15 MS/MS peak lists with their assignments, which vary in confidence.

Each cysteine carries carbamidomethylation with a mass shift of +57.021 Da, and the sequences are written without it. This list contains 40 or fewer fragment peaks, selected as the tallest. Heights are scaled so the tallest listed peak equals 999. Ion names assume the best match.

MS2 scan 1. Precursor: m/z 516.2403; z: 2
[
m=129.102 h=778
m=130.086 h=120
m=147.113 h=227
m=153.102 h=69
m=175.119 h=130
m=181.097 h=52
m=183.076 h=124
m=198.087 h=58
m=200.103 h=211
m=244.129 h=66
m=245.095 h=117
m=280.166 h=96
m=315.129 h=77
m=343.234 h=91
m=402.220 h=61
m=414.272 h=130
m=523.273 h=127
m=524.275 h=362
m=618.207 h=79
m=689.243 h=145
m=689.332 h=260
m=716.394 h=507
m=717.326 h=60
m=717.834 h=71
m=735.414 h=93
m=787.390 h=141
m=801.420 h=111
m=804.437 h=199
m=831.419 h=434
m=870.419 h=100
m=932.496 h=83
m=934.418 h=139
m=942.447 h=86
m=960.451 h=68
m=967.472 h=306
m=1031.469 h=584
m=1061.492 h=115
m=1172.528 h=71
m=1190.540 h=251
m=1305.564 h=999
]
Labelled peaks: 147.113 (y1), 343.234 (y3), 414.272 (y4), 787.390 (y7), 934.418 (y8), 245.095 (b2), 618.207 (b5), 689.243 (b6), 129.102 (y1-H2O), 130.086 (y1-NH3), 870.419 (y8-CH4SO), 181.097 (b2-CH4SO), 1031.469 (precursor)
Proposed peptides: {"PM[+15.9949]EEDAPVK": 0.99}
Formula: C43H70N10O17S
Monoisotopic mass: 1030.4641 Da

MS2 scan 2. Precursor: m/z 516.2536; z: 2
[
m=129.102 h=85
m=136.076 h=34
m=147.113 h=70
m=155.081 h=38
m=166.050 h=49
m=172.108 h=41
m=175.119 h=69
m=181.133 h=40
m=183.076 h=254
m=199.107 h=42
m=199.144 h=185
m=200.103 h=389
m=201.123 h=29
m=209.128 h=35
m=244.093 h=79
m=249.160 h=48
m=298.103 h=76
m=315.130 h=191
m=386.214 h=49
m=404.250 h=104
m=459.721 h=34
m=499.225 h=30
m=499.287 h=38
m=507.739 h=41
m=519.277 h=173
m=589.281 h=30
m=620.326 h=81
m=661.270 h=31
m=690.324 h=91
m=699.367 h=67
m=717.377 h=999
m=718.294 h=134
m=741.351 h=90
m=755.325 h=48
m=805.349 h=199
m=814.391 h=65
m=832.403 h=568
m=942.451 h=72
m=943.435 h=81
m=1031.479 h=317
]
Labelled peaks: 147.113 (y1), 404.250 (y4), 519.277 (y5), 620.326 (y6), 717.377 (y7), 832.403 (y8), 200.103 (b2), 315.130 (b3), 129.102 (y1-H2O), 699.367 (y7-H2O), 814.391 (y8-H2O), 942.451 (y9-H2O), 943.435 (y9-NH3), 183.076 (b2-NH3), 298.103 (b3-NH3), 172.108 (a2), 507.739 (precursor-NH3++), 199.107 (int PT), 201.123 (int SL), 244.093 (int QD)
Proposed peptides: {"AQDPTN[+0.9840]GSLK": 0.99}
Formula: C42H70N12O18
Monoisotopic mass: 1030.4931 Da

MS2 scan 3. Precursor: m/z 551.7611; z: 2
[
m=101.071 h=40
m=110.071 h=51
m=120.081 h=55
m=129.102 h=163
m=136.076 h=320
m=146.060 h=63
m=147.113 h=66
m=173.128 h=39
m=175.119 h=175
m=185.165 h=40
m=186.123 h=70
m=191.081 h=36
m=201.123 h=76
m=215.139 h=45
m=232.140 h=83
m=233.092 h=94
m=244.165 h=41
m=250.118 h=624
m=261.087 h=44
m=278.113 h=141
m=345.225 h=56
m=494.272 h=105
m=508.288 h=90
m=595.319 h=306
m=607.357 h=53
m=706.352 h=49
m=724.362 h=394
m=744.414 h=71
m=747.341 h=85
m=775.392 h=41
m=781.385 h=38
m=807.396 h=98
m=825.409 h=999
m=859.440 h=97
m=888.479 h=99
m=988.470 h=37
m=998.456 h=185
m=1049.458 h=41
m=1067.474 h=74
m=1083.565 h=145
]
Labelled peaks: 175.119 (y1), 232.140 (y2), 345.225 (y3), 508.288 (y4), 595.319 (y5), 724.362 (y6), 825.409 (y7), 988.470 (y8), 278.113 (b2), 706.352 (y6-H2O), 807.396 (y7-H2O), 261.087 (b2-NH3), 250.118 (a2), 136.076 (imm. Y)
Proposed peptides: {"NYTESYLGR": 0.75, "none of these": 0.25}

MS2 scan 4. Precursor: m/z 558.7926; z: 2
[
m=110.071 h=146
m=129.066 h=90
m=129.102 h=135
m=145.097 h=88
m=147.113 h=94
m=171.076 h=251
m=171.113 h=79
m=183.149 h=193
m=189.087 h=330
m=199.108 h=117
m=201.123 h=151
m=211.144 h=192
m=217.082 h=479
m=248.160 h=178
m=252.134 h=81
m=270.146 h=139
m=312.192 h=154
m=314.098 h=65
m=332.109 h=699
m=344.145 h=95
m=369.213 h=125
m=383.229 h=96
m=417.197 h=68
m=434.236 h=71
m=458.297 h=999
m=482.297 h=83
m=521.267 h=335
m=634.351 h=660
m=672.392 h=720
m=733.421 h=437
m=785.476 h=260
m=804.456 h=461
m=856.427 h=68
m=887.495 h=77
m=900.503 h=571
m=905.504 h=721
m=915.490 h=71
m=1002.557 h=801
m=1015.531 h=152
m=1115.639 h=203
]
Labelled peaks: 147.113 (y1), 248.160 (y2), 458.297 (y4), 672.392 (y6), 785.476 (y7), 900.503 (y8), 1015.531 (y9), 217.082 (b2), 332.109 (b3), 129.102 (y1-H2O), 314.098 (b3-H2O), 189.087 (a2), 183.149 (int PL-CO), 211.144 (int PL), 312.192 (int PLT), 344.145 (int DDI)
Proposed peptides: {"TDDIDVPLTK": 0.99}
Formula: C48H81N11O19
Monoisotopic mass: 1115.5710 Da
Cleavage: one end was not made by the enzyme

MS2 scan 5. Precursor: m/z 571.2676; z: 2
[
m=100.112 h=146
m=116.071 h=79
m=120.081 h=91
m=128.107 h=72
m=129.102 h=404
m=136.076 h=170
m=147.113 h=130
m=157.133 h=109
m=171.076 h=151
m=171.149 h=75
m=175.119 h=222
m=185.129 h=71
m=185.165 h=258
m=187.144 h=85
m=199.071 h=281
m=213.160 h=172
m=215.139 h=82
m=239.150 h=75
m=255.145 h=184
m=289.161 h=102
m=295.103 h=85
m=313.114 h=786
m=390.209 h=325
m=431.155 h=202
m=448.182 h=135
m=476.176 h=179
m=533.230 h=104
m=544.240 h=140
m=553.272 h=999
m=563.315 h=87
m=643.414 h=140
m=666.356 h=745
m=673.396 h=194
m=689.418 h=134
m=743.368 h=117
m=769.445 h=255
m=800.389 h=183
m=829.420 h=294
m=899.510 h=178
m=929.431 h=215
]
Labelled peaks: 175.119 (y1), 289.161 (y3), 390.209 (y4), 553.272 (y5), 666.356 (y6), 829.420 (y7), 199.071 (b2), 313.114 (b3), 476.176 (b4), 295.103 (b3-H2O), 171.076 (a2), 448.182 (a4), 136.076 (imm. Y)
Proposed peptides: {"[+26.0157]-DGNYLYTGGR": 0.85, "none of these": 0.15}
Monoisotopic mass: 1140.5200 Da

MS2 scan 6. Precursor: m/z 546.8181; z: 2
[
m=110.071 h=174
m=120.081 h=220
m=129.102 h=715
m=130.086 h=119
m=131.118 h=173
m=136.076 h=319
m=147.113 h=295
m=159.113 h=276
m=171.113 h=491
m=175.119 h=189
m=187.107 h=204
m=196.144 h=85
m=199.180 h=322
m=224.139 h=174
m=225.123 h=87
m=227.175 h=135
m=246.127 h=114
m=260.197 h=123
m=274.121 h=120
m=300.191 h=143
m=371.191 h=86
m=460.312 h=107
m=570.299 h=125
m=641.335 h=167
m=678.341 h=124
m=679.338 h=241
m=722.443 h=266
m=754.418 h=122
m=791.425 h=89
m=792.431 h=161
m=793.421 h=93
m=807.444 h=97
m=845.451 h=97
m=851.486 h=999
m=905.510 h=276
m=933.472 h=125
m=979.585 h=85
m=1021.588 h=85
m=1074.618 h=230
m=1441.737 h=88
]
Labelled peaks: 147.113 (y1), 260.197 (y2), 460.312 (y4), 722.443 (y6), 851.486 (y7), 979.585 (y8), 371.191 (b3), 129.102 (y1-H2O), 130.086 (y1-NH3), 224.139 (b2-H2O), 225.123 (b2-NH3), 300.191 (int VSL), 136.076 (imm. Y)
Proposed peptides: {"[+42.0106]-AKEYVSLLK": 0.90}
Formula: C51H85N11O15
Monoisotopic mass: 1091.6227 Da

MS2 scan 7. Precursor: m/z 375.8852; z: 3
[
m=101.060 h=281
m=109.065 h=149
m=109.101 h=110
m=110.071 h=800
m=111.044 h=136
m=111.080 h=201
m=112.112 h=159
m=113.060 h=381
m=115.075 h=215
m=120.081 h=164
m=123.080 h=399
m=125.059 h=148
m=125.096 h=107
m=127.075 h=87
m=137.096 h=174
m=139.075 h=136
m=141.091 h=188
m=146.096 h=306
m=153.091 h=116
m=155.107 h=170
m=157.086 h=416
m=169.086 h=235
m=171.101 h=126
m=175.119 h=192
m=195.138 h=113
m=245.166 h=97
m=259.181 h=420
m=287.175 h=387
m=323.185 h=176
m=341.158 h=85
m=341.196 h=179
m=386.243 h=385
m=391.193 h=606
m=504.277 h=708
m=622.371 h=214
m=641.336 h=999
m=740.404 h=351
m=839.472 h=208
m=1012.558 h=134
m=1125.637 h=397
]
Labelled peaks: 175.119 (y1), 391.193 (y3), 504.277 (y4), 641.336 (y5), 740.404 (y6), 839.472 (y7), 287.175 (b2), 386.243 (b3), 622.371 (b5), 112.112 (a1), 259.181 (a2), 1125.637 (precursor), 110.071 (imm. H), 120.081 (imm. F)
Proposed peptides: {"[+26.0157]-LFVVHLSER": 0.85, "none of these": 0.15}
Monoisotopic mass: 1124.6342 Da

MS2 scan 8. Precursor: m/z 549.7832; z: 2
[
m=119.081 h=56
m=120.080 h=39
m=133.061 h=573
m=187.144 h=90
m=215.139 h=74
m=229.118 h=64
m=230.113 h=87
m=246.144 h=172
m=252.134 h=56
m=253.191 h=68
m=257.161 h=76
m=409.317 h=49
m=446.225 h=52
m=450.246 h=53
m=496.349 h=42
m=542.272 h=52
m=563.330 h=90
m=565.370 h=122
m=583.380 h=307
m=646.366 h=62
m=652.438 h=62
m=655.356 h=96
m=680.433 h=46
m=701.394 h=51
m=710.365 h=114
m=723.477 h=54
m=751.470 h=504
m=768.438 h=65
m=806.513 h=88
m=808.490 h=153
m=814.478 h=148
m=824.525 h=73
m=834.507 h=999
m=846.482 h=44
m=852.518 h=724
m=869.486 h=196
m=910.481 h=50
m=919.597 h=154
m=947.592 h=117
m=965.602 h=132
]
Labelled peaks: 450.246 (y4), 563.330 (y5), 710.365 (y6), 910.481 (y8), 646.366 (y6-CH4SO), 846.482 (y8-CH4SO), 120.080 (imm. F)
Proposed peptides: {"STSLM[+15.9949]LFAGR": 0.80, "none of these": 0.20}

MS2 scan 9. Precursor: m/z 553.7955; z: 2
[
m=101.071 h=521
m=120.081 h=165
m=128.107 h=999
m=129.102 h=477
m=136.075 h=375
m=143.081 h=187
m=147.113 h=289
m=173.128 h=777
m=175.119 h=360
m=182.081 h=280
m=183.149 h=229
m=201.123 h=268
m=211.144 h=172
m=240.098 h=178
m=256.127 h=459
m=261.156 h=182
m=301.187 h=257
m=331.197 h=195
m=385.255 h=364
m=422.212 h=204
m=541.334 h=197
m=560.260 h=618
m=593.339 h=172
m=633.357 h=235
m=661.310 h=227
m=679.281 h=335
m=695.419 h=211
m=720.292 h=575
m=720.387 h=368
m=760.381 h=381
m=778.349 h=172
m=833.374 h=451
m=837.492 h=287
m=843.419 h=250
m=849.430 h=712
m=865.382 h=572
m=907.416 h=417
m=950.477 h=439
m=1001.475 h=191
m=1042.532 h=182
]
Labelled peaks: 182.081 (y1), 331.197 (b3), 541.334 (b5), 101.071 (imm. Q), 136.075 (imm. Y)
Proposed peptides: {"KTTPIQQQY": 0.45, "none of these": 0.55}

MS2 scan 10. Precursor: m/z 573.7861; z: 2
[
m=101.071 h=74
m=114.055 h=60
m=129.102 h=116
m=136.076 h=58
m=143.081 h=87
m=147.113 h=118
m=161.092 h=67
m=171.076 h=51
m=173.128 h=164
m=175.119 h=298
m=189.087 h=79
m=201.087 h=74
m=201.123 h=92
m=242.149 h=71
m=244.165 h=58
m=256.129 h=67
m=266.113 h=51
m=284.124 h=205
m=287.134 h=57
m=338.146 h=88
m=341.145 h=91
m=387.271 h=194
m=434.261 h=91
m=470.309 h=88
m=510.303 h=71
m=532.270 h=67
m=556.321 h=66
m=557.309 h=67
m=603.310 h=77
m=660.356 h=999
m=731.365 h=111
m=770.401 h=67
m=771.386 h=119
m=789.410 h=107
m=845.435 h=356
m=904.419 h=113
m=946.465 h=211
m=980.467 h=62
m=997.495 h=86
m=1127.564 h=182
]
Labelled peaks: 175.119 (y1), 532.270 (y4), 603.310 (y5), 731.365 (y6), 946.465 (y8), 201.123 (b2), 287.134 (y2-NH3), 173.128 (a2), 101.071 (imm. Q)
Proposed peptides: {"SLSQQADLER": 0.90}
Formula: C46H79N15O19
Monoisotopic mass: 1145.5677 Da
Cleavage: one end was not made by the enzyme

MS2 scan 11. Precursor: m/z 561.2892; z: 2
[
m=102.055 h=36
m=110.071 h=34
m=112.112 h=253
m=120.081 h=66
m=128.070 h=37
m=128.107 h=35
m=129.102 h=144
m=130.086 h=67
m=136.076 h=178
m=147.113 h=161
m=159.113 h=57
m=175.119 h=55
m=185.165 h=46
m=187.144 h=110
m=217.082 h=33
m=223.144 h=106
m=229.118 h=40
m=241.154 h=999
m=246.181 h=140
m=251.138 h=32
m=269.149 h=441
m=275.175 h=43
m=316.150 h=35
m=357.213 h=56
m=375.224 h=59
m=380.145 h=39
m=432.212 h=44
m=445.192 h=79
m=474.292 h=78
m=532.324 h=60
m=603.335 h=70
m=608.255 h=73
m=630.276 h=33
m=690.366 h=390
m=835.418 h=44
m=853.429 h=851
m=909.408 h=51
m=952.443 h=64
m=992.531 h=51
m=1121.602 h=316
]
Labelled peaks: 147.113 (y1), 246.181 (y2), 375.224 (y3), 474.292 (y4), 603.335 (y5), 690.366 (y6), 853.429 (y7), 269.149 (b2), 432.212 (b3), 129.102 (y1-H2O), 130.086 (y1-NH3), 357.213 (y3-H2O), 835.418 (y7-H2O), 251.138 (b2-H2O), 630.276 (b5-H2O), 128.070 (a1), 241.154 (a2), 217.082 (int SE), 229.118 (int EV), 316.150 (int SEV), 380.145 (int YSE), 445.192 (int SEVE), 102.055 (imm. E), 136.076 (imm. Y)
Proposed peptides: {"[+26.0157]-ELYSEVEVK": 0.75, "none of these": 0.25}

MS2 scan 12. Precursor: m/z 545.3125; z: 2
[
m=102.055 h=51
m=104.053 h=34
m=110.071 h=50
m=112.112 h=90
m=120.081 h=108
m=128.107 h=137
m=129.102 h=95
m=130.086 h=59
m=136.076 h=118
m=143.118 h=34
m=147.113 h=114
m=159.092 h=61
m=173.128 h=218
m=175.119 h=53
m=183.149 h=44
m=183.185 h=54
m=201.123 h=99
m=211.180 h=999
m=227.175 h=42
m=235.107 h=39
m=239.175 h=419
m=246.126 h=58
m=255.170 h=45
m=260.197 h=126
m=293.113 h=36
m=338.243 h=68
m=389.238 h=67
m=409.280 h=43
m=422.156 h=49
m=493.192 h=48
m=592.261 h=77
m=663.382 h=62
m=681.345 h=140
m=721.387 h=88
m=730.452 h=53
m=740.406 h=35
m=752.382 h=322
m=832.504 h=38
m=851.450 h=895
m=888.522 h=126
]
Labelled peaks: 147.113 (y1), 260.197 (y2), 389.238 (y3), 681.345 (y5), 752.382 (y6), 851.450 (y7), 239.175 (b2), 338.243 (b3), 409.280 (b4), 129.102 (y1-H2O), 130.086 (y1-NH3), 112.112 (a1), 211.180 (a2), 235.107 (int AY), 293.113 (int YE), 422.156 (int YEE), 493.192 (int AYEE), 102.055 (imm. E), 136.076 (imm. Y)
Proposed peptides: {"[+26.0157]-LVVAYEELK": 0.80, "none of these": 0.20}

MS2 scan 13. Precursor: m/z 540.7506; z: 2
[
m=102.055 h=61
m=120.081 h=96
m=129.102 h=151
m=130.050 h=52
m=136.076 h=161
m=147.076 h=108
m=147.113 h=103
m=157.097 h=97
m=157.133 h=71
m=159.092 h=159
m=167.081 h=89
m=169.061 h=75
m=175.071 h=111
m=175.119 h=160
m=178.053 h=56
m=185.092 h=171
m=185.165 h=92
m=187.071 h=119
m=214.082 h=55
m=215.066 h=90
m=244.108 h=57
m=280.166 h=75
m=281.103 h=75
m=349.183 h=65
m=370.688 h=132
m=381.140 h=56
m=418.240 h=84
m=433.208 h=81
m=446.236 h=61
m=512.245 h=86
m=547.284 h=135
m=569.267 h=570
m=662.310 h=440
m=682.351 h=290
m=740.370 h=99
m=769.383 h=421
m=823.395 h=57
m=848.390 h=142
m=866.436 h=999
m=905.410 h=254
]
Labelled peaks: 175.119 (y1), 349.183 (y3), 682.351 (y6), 769.383 (y7), 866.436 (y8), 215.066 (b2), 381.140 (b4-H2O), 187.071 (a2), 147.076 (int SS-CO), 157.097 (int PS-CO), 167.081 (int PS-H2O), 175.071 (int SS), 185.092 (int PS), 136.076 (imm. Y)
Proposed peptides: {"[+42.0106]-GDPSLGYSSR": 0.85, "none of these": 0.15}
Formula: C45H69N13O18
Monoisotopic mass: 1079.4884 Da

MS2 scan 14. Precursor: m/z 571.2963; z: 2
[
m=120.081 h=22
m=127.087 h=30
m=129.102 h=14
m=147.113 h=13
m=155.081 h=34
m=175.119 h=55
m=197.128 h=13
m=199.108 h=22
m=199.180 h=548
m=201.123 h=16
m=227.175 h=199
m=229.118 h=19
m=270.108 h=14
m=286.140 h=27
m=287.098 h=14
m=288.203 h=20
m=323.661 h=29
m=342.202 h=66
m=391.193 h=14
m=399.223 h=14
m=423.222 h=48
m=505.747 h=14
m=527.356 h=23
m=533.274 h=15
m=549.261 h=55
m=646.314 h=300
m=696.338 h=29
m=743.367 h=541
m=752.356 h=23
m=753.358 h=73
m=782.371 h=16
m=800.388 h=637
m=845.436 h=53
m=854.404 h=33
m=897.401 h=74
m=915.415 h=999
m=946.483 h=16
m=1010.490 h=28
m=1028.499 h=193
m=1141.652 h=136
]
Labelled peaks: 175.119 (y1), 549.261 (y5), 646.314 (y6), 323.661 (y6++), 743.367 (y7), 800.388 (y8), 915.415 (y9), 1028.499 (y10), 227.175 (b2), 342.202 (b3), 399.223 (b4), 782.371 (y8-H2O), 897.401 (y9-H2O), 1010.490 (y10-H2O), 505.747 (y10-H2O++), 199.180 (a2), 127.087 (int GP-CO), 155.081 (int GP), 201.123 (int LD-CO), 229.118 (int LD), 270.108 (int DGP), 286.140 (int LDG)
Proposed peptides: {"ILDGPPGSTER": 0.55, "ILDGPPGTSER": 0.35}
More than one sequence is compatible with the scan.

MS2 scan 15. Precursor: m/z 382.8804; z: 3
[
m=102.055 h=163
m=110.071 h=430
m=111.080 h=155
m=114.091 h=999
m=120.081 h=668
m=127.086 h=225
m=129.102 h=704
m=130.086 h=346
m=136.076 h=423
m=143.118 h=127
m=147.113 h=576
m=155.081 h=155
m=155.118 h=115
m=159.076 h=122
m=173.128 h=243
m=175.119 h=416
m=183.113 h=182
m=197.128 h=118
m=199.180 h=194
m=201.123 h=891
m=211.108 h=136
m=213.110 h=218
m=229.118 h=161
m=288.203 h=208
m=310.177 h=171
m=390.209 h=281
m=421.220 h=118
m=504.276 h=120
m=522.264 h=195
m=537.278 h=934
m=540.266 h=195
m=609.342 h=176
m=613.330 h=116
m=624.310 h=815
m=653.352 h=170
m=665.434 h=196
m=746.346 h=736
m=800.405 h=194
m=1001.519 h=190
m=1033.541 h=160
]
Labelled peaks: 147.113 (y1), 613.330 (y5), 197.128 (b2), 421.220 (b4), 800.405 (b7), 129.102 (y1-H2O), 130.086 (y1-NH3), 653.352 (b6-H2O), 102.055 (imm. E), 110.071 (imm. H)
Proposed peptides: {"[+26.0157]-LGSHIHEVTK": 0.80, "none of these": 0.20}

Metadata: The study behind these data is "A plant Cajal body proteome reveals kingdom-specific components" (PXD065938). The sample analysed here came from Nicotiana benthamiana. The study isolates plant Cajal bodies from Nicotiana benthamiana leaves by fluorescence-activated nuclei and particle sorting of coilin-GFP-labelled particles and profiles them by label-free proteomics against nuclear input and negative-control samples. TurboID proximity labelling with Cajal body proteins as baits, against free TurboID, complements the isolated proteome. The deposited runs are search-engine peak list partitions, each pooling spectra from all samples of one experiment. The protein sample was treated with trypsin for digestion. The software merged each recognised isotope cluster into one peak at charge 1.